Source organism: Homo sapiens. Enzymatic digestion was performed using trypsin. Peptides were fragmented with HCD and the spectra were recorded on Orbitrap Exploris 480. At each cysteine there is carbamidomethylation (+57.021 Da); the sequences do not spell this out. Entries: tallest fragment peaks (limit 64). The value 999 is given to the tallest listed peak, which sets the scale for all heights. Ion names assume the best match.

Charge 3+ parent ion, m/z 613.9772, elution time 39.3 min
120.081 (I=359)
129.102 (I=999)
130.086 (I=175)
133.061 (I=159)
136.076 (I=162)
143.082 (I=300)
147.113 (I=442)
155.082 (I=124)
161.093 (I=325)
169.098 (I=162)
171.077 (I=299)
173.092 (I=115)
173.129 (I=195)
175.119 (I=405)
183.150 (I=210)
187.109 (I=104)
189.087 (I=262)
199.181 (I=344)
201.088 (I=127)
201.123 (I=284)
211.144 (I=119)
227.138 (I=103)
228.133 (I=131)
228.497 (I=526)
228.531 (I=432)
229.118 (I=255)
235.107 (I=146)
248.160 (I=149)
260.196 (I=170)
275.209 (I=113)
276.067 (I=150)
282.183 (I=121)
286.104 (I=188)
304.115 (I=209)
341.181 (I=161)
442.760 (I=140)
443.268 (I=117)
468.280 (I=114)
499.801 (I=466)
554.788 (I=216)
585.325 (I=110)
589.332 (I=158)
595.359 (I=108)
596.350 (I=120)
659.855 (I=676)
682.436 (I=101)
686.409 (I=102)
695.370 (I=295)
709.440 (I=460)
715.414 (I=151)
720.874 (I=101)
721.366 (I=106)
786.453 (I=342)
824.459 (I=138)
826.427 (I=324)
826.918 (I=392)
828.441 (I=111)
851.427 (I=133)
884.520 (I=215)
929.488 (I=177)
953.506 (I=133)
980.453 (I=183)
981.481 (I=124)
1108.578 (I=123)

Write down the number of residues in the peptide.
It has 16 residues.

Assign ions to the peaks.
imm F	120.081
y1-H2O	129.102
y1-NH3	130.086
y1	147.113
a2	161.093
b2-H2O	171.077
b2	189.087
y2	275.209
internal-API	282.183
b3-H2O	286.104
b3	304.115
internal-PIKE	468.280
y9 2+	554.788
y5	589.332
y11 2+	659.855
y12 2+	695.370
y14 2+	826.427
y7	851.427

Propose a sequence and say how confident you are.
STDFAPIKEDFGQEKK
Probability: 0.99
Next best: none in contention

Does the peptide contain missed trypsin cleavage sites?
Missed after K8 and K15; count 2.

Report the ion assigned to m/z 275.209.
m/z 275.209 is labelled y2, which refers to the last 2 residues (KK), charge 1+.

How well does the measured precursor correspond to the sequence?
The calculated m/z is 613.9756, so the error is +2.6 ppm.